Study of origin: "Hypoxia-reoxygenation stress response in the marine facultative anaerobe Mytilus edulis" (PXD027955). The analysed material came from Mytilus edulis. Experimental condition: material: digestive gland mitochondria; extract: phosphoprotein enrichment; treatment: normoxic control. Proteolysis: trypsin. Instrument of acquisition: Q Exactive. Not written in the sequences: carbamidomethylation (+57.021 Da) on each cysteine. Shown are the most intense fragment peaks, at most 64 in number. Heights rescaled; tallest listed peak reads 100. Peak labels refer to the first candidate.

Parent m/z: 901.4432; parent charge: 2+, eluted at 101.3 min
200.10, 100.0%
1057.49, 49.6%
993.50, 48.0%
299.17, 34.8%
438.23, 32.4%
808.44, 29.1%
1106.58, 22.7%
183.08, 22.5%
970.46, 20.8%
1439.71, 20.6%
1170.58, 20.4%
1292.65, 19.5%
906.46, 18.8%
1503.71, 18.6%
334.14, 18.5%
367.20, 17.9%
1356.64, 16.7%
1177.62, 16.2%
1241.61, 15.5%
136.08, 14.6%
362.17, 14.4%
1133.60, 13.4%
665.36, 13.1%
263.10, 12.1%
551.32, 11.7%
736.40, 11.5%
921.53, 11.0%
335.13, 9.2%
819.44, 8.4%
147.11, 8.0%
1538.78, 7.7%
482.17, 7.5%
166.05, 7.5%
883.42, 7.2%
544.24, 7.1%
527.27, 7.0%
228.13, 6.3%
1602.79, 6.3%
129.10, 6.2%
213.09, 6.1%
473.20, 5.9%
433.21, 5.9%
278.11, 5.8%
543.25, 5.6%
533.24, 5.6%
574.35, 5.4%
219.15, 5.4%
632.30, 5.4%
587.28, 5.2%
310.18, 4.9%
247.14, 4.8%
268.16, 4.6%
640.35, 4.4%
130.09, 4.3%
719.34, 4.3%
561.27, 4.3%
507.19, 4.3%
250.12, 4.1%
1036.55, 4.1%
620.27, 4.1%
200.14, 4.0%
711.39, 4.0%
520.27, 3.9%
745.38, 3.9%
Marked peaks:
147.11 → y1 +K
310.18 → y2 +Y
367.20 → y3 +G
438.23 → y4 +A
551.32 → y5 +I
665.36 → y6 +N
736.40 → y7 +A
883.42 → y8 +M(ox)
970.46 → y9 +S
1057.49 → y10 +S
1170.58 → y11 +L
1241.61 → y12 +A
1356.64 → y13 +D
1503.71 → y14 +F
1602.79 → y15 +V
200.10 → b2 +AQ
299.17 → b3 +V
561.27 → b5 +FD
632.30 → b6 +A
745.38 → b7 +L
129.10 → y1-H2O
130.09 → y1-NH3
819.44 → y8-CH4SO
906.46 → y9-CH4SO
993.50 → y10-CH4SO
1106.58 → y11-CH4SO
1177.62 → y12-CH4SO
1292.65 → y13-CH4SO
1439.71 → y14-CH4SO
1538.78 → y15-CH4SO
183.08 → b2-NH3
543.25 → b5-H2O
544.24 → b5-NH3
200.14 → internal QV-CO
219.15 → internal VF-CO
228.13 → internal QV
247.14 → internal VF
263.10 → internal FD
334.14 → internal FDA
362.17 → internal VFD
433.21 → internal VFDA
136.08 → imm Y
Interpretation: AQVFDALSSM(ox)ANIAGYK, probability 0.99
PTMs: oxidation on M10
Intensity explained: 82%
Cleavages seen: 15 of 16
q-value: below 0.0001
Source protein: proton-translocating NAD(P)(+) transhydrogenase (MEDL_67660, A0A8S3VMN0)
Protein positions: 175-191
Measured neutral mass: 1800.872 Da